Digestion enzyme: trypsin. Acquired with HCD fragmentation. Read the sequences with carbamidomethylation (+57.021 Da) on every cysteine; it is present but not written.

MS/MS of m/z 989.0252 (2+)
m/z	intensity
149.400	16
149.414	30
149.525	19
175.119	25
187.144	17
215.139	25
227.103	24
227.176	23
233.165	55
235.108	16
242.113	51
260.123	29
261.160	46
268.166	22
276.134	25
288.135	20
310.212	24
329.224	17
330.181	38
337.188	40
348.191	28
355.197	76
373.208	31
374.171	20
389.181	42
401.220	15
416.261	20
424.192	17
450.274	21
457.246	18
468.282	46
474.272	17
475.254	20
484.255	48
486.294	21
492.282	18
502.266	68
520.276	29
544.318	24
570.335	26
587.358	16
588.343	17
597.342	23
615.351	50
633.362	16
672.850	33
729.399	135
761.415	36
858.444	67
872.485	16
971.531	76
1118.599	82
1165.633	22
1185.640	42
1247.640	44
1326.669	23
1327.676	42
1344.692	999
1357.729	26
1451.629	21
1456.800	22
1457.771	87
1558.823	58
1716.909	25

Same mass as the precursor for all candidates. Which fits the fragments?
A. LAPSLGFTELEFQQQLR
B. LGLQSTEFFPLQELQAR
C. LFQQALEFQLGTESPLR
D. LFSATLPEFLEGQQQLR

The peptide is LFSATLPEFLEGQQQLR (D). b and y ions matched: 3 for A, 1 for B, 4 for C and 17 for D.

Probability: 99%
Fragment matches:
1344.692: y11
729.399: y6
1457.771: y12
1118.599: y9
971.531: y8
502.266: b5-H2O
858.444: y7
1558.823: y13
233.165: a2
242.113: internal SAT-H2O
615.351: b6-H2O
261.160: b2
1247.640: y10
1327.676: y11-NH3
330.181: b3-H2O
672.850: y11++
373.208: internal SATL
520.276: b5
260.123: internal SAT
348.191: b3
215.139: internal TL
1716.909: y15
175.119: y1
544.318: y4
227.103: internal PE
1326.669: y11-H2O
416.261: y3
374.171: internal PEF
492.282: a5
187.144: internal TL-CO
633.362: b6
235.108: internal FS
401.220: b4-H2O